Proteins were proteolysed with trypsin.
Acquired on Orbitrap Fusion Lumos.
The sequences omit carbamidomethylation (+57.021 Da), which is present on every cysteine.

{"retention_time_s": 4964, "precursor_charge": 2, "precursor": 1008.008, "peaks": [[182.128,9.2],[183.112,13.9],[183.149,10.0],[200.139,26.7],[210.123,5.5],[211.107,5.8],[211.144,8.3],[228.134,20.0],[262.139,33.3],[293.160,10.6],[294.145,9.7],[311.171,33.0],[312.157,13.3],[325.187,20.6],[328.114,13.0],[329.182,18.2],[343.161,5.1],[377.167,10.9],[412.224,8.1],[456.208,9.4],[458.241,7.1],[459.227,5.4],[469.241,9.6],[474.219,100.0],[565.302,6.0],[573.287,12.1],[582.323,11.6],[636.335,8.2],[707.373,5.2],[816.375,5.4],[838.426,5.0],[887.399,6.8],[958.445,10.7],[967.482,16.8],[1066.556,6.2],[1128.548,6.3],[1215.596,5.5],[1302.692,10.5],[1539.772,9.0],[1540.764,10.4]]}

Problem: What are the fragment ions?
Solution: 262.139 is y2, 377.167 is y3, 474.219 is y4, 573.287 is y5, 816.375 is y7, 887.399 is y8, 958.445 is y9, 1128.548 is y11, 1215.596 is y12, 1539.772 is y15, 228.134 is b2, 329.182 is b3, 456.208 is y4-H2O, 210.123 is b2-H2O, 211.107 is b2-NH3, 311.171 is b3-H2O, 312.157 is b3-NH3, 458.241 is b4-H2O, 459.227 is b4-NH3, 200.139 is a2, 183.149 is PL-CO internal, 211.144 is PL internal, 325.187 is PLN internal, 328.114 is PDD internal, 343.161 is NEV internal, 469.241 is PLNSG internal, 582.323 is PLNSGI internal, 1540.764 is y15 13C

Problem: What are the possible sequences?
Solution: QVTFPLNSGIAANEVPDDK, probability 99%

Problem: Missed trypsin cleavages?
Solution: The peptide contains none.

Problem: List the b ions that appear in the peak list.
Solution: b2 and b3.

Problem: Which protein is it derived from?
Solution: non-specific serine/threonine protein kinase (g.40579, A0A1B6GMX9, Cuerna arida), residues 108 to 126.